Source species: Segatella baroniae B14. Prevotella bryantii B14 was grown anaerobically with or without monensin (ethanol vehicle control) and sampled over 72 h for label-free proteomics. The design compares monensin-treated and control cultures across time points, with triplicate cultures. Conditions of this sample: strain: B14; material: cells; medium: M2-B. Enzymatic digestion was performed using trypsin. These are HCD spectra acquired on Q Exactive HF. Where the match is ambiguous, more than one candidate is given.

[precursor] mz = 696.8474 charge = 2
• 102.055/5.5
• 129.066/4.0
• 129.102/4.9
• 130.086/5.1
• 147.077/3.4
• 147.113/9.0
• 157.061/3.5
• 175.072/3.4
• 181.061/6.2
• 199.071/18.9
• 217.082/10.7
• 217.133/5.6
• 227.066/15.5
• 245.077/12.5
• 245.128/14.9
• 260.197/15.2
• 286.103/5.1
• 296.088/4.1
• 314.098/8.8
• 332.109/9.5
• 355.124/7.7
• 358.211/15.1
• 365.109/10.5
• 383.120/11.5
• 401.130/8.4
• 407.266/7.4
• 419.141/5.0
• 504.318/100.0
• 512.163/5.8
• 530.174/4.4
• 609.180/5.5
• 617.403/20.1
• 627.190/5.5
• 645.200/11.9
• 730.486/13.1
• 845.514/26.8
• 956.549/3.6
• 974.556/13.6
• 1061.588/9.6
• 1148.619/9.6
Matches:
1) EDSSEDLLPFLK - almost certain, 99%
PTMs: none; Molecular formula: C62H97N13O23; Precursor error: -1.3 ppm; Intensity explained: 82%; Bonds covered: 10 of 11; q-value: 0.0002; Species: Segatella baroniae; Order taken from the database: E1-D2
Explained peaks:
• 102.055/5.5 (a1)
• 129.066/4.0 (unassigned)
• 129.102/4.9 (y1-H2O)
• 130.086/5.1 (y1-NH3)
• 147.077/3.4 (internal SS-CO)
• 147.113/9.0 (y1)
• 157.061/3.5 (internal SS-H2O)
• 175.072/3.4 (internal SS)
• 181.061/6.2 (unassigned)
• 199.071/18.9 (unassigned)
• 217.082/10.7 (a2)
• 217.133/5.6 (internal PF-CO)
• 227.066/15.5 (b2-H2O)
• 245.077/12.5 (b2)
• 245.128/14.9 (internal PF)
• 260.197/15.2 (y2)
• 286.103/5.1 (unassigned)
• 296.088/4.1 (unassigned)
• 314.098/8.8 (b3-H2O)
• 332.109/9.5 (b3)
• 355.124/7.7 (unassigned)
• 358.211/15.1 (internal LPF)
• 365.109/10.5 (unassigned)
• 383.120/11.5 (unassigned)
• 401.130/8.4 (b4-H2O)
• 407.266/7.4 (y3)
• 419.141/5.0 (b4)
• 504.318/100.0 (y4)
• 512.163/5.8 (unassigned)
• 530.174/4.4 (b5-H2O)
• 609.180/5.5 (unassigned)
• 617.403/20.1 (y5)
• 627.190/5.5 (unassigned)
• 645.200/11.9 (b6-H2O)
• 730.486/13.1 (y6)
• 845.514/26.8 (y7)
• 956.549/3.6 (y8-H2O)
• 974.556/13.6 (y8)
• 1061.588/9.6 (y9)
• 1148.619/9.6 (y10)